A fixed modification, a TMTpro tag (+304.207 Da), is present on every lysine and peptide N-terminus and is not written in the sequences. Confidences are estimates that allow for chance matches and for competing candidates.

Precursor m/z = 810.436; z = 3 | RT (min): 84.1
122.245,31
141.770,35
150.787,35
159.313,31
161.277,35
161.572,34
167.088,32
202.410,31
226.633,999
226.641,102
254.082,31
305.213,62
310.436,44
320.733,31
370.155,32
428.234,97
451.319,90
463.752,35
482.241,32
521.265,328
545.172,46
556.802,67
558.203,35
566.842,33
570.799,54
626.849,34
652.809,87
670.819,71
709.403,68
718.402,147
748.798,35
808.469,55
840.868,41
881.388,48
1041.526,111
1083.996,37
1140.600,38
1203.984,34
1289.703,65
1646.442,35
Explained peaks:
mz,ion
451.319,y1
709.403,y3
808.469,y4
1289.703,y9
718.402,b5
428.234,b6++
463.752,b7++
1041.526,b8
521.265,b8++
1140.600,b9
570.799,b9++
482.241,int PGPVM
305.213,tag ion
Hits: {"AGVGEHADVPGPVMVEEK": "90%"}
Theoretical neutral mass: 2428.2917 Da | Share of listed intensity explained: 36% | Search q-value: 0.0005 | Neutral mass: 2428.286 Da | Residues whose order the peaks leave open: A1-E5, P10-M14

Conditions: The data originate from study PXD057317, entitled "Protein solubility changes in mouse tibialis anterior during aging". Species sampled: Mus musculus. Experimental condition: material: tibialis anterior muscle; fraction: 54. The digest was prepared with trypsin. Instrument and fragmentation method: Orbitrap Exploris 480, HCD.